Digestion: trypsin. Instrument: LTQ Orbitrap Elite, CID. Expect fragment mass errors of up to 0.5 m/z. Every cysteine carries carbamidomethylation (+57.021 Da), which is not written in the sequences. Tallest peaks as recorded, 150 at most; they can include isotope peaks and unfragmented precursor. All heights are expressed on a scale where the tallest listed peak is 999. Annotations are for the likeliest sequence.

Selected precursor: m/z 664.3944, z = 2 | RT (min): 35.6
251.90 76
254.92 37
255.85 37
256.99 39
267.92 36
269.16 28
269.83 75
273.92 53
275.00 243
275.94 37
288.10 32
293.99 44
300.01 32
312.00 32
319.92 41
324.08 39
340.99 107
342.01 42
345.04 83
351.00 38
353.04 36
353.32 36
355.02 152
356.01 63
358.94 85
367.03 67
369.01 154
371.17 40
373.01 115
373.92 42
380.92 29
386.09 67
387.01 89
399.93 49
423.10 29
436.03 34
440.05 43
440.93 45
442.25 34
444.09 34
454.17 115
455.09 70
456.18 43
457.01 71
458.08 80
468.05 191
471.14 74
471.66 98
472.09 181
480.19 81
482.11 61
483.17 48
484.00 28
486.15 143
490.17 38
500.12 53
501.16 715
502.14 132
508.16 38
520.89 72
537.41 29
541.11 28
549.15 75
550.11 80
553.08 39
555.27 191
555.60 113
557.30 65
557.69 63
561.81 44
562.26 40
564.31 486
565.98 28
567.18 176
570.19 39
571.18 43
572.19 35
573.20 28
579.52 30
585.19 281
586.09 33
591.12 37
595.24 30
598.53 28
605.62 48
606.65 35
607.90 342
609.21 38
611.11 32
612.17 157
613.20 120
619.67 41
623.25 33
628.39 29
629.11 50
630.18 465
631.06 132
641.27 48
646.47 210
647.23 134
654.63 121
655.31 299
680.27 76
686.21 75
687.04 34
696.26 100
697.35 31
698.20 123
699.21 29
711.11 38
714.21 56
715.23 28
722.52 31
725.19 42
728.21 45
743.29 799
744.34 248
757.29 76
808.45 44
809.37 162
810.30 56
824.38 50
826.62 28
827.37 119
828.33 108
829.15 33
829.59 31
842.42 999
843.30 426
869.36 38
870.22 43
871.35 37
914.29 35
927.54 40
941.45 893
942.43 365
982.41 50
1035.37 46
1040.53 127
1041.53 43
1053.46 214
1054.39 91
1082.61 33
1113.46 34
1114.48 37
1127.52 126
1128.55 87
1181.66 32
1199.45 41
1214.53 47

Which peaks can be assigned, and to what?
mz,ion
275.00,y2 +KK
501.16,y4 +PE
630.18,y5 +E
743.29,y6 +L
842.42,y7 +V
941.45,y8 +V
1040.53,y9 +V
1127.52,y10 +S
564.31,y10²⁺
1214.53,y11 +S
607.90,y11²⁺
288.10,b3 +ISS
387.01,b4 +V
486.15,b5 +V
585.19,b6 +V
698.20,b7 +L
827.37,b8 +E
1053.46,b10 +PE
386.09,y3-H2O
612.17,y5-H2O
824.38,y7-H2O
369.01,b4-H2O
567.18,b6-H2O
680.27,b7-H2O
809.37,b8-H2O
655.31,parent-H2O²⁺
502.14,y4 M+1
586.09,b6 M+1
631.06,y5 M+1
699.21,b7 M+1
744.34,y6 M+1
810.30,b8-H2O M+1
843.30,y7 M+1
942.43,y8 M+1
1041.53,y9 M+1
1054.39,b10 M+1
1128.55,y10 M+1

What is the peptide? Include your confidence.
#1 ISSVVVLEPEKK	firm

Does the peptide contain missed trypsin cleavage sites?
1 left uncut: after K11.